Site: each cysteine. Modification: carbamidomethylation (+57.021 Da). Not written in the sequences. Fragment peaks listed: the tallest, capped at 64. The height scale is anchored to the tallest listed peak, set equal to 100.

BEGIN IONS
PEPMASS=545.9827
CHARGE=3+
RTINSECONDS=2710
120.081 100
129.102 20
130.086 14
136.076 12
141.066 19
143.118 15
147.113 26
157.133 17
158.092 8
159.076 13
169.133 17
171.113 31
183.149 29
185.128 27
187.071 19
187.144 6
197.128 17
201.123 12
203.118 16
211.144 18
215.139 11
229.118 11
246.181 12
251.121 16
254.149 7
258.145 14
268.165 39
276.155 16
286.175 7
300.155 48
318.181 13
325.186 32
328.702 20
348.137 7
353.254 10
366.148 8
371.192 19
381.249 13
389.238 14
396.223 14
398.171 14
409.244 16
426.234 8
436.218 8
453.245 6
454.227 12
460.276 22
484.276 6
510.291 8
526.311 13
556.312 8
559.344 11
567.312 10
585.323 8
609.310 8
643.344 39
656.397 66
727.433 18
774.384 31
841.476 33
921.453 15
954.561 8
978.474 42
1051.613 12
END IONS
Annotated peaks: y1 at 147.11, y2 at 276.16, y3 at 389.24, y4 at 460.28, y5 at 559.34, y6 at 656.40, y6^2 at 328.70, y7 at 727.43, y8 at 841.48, y9 at 954.56, y10 at 1051.61, y10^2 at 526.31, b2 at 187.07, b3 at 300.16, b4 at 371.19, b5 at 484.28, b6 at 585.32, y1-18 at 129.10, y1-17 at 130.09, y2-18 at 258.15, b6-18 at 567.31, a2 at 159.08, int APV at 268.17, int ALT at 286.18, int PLN at 325.19, int PVAI at 381.25, int PLNA at 396.22, int TPLN at 426.23, int PVAIE at 510.29
Peptide candidates: {"ADLALTPLNAPVAIEK": "99%"}
Modified residues: none
Elemental formula: C74H126N18O23
Precursor error: +1.2 ppm
Matched intensity: 46%
Backbone bonds with an ion: 14 of 15
Protein: Peptidoglycan-binding protein CsiV (VSAL_II0697, B6ERW7)
Species: Aliivibrio salmonicida
Precursor neutral mass: 1634.926 Da
Order taken from the database: A1-D2
Looks chimeric with: LGFMSFYVK (2+, m/z 546.28): b2 at 171.11, y2 at 246.18, b3 at 318.18, y3 at 409.24, y4 at 556.31, y5 at 643.34, y6 at 774.38, y7 at 921.45, y8 at 978.47

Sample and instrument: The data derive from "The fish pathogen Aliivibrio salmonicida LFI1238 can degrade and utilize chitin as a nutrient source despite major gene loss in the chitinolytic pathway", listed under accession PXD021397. The sample was prepared from Aliivibrio salmonicida LFI1238. Recorded for this sample: strain: LFI1238; medium: minimal medium with 1% beta-chitin as sole carbon source; time: mid-exponential phase. The protein sample was treated with trypsin for digestion. Instrument = Q Exactive; fragmentation = HCD.